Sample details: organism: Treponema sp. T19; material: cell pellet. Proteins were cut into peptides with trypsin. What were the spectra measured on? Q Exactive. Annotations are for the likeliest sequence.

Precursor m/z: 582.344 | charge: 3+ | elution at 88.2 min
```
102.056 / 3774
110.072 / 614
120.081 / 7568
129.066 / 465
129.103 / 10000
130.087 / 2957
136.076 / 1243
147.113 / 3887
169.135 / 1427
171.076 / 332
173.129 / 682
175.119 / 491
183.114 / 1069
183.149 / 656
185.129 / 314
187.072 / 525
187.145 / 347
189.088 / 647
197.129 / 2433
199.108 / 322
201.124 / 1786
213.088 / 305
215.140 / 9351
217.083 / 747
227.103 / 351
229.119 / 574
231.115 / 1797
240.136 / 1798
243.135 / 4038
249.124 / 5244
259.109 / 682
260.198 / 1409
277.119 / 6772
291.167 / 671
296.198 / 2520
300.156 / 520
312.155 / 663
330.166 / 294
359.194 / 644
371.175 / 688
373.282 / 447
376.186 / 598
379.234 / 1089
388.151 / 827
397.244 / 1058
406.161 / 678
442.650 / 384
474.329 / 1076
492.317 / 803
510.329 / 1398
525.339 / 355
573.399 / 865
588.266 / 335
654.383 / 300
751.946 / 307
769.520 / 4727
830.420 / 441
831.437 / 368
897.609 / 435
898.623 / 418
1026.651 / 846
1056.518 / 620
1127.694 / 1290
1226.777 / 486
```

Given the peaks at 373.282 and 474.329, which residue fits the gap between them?
Peak-to-peak difference 101.047; matches threonine (T), residue mass 101.048.

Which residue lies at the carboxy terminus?
The residue is lysine (K).

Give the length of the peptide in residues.
Number of residues: 15.

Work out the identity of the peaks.
147.113 = y1+ +K, 260.198 = y2+ +I, 373.282 = y3+ +L, 187.145 = y3++, 474.329 = y4+ +T, 573.399 = y5+ +V, 769.520 = y7+ +PV, 897.609 = y8+ +K, 1026.651 = y9+ +E, 1127.694 = y10+ +T, 1226.777 = y11+ +V, 751.946 = y13++ +FE, 243.135 = b2+ +LE, 129.103 = y1-H2O+, 130.087 = y1-NH3+, 1056.518 = b9-NH3+, 215.140 = a2+, 169.135 = int PV-CO, 173.129 = int VT-CO, 183.114 = int VT-H2O, 197.129 = int PV, 201.124 = int VT, 229.119 = int EV, 249.124 = int EF-CO, 259.109 = int EF-H2O, 277.119 = int EF, 296.198 = int PVV, 312.155 = int EVT-H2O, 330.166 = int EVT, 359.194 = int TEK, 376.186 = int FEV, 388.151 = int EFE-H2O, 397.244 = int PVVT, 406.161 = int EFE, 510.329 = int PVVTL, 102.056 = imm(E), 120.081 = imm(F)

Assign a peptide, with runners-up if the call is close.
  LEFEVTEKPVVTLIK	firm